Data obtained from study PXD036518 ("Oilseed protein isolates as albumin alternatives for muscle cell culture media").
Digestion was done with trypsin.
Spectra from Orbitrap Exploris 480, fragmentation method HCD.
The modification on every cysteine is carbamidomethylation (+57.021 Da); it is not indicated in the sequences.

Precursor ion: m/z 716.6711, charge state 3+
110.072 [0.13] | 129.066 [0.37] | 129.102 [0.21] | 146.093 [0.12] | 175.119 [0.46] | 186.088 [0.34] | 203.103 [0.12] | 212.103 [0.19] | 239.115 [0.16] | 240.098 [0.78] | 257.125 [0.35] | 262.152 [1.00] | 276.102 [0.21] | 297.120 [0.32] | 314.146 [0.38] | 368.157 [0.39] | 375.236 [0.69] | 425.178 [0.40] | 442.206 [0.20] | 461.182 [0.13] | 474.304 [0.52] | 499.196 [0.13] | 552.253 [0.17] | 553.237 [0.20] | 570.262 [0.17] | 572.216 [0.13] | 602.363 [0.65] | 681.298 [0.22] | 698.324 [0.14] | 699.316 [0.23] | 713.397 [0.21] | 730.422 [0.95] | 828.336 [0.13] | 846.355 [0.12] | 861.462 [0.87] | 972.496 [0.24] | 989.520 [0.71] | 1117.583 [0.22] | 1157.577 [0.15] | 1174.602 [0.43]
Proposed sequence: QQQGQQM(+15.99)QGQQMQQVISR isolated at M+1
Confidence: 0.75
Alternatives: QQQGQQM(+15.99)Q(+0.98)GQQMQQVISR - 0.10; QQQGQQ(+0.98)M(+15.99)QGQQMQQVISR - 0.05
Measured neutral mass: 2146.991 Da (M+1 peak)
Fragment annotation, assuming the first:
| m/z | ion |
|---|---|
| 175.119 | y1 |
| 186.088 | internal QG |
| 239.115 | b2-H2O |
| 240.098 | b2-NH3 |
| 257.125 | b2 |
| 262.152 | y2 |
| 276.102 | internal QM(+15.99) |
| 314.146 | internal QQG |
| 368.157 | b3-NH3 |
| 375.236 | y3 |
| 425.178 | b4-NH3 |
| 442.206 | b4 |
| 461.182 | internal GQQM(+15.99) |
| 474.304 | y4 |
| 552.253 | b5-H2O |
| 553.237 | b5-NH3 |
| 570.262 | b5 |
| 602.363 | y5 |
| 681.298 | b6-NH3 |
| 698.324 | b6 |
| 713.397 | y6-NH3 |
| 730.422 | y6 |
| 828.336 | b7-NH3 |
| 861.462 | y7 |
| 972.496 | y8-NH3 |
| 989.520 | y8 |
| 1117.583 | y9 |
| 1157.577 | y10-NH3 |
| 1174.602 | y10 |